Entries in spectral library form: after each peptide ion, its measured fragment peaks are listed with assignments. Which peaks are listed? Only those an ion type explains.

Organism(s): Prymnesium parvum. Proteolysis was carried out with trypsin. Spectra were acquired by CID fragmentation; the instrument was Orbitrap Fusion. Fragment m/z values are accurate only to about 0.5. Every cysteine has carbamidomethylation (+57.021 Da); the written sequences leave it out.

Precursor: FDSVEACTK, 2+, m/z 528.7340
909.4,5% y8;
794.4,60% y7;
776.3,4% y7-H2O;
707.4,11% y6;
608.3,49% y5;
578.2,6% b5;
560.3,4% b5-H2O;
550.2,3% a5;
519.7,100% precursor-H2O++;
479.3,20% y4;
449.2,5% b4;
431.3,18% b4-H2O;
421.3,3% a4;
408.2,6% y3;
397.8,3% y7++;
350.1,10% b3;
332.2,3% b3-H2O;
263.1,31% b2;
235.1,9% a2
Reliability: 99%